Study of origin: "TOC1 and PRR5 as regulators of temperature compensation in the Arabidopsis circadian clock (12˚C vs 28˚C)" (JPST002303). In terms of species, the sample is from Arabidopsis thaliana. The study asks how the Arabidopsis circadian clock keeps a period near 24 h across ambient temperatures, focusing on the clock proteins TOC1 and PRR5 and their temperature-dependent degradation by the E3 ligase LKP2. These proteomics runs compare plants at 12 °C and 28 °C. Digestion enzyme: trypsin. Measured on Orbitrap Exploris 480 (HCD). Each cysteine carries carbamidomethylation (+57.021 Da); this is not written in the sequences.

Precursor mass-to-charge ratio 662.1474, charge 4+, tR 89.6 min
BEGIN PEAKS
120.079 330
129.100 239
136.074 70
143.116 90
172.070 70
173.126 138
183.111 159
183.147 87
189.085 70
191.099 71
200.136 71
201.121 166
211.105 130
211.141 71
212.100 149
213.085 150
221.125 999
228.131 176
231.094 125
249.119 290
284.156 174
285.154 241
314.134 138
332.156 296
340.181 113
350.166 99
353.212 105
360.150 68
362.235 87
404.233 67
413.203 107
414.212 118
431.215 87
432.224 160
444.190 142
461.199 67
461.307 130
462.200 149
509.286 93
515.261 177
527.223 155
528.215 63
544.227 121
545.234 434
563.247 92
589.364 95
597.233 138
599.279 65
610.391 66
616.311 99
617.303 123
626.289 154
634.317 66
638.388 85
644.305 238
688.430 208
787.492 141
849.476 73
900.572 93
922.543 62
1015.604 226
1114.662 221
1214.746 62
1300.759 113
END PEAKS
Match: LNGIALRVPTPNVSVVDLVVQVSKK, good
PTMs: none
Formula: C119H209N33O34
Explained intensity: 23%
Backbone bonds with an ion: 11 of 24
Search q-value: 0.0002
Measured neutral mass: 2644.560 Da
Residues whose order the peaks leave open: L1-N2, I4-V13, S14-V15, S23-K25
Peak identities:
y3	362.235
y4	461.307
y5	589.364
y6	688.430
y7	787.492
y8	900.572
y9	1015.604
y10	1114.662
y12	1300.759
b2	228.131
b3	285.154
y1-H2O	129.100
b2-NH3	211.105
a2	200.136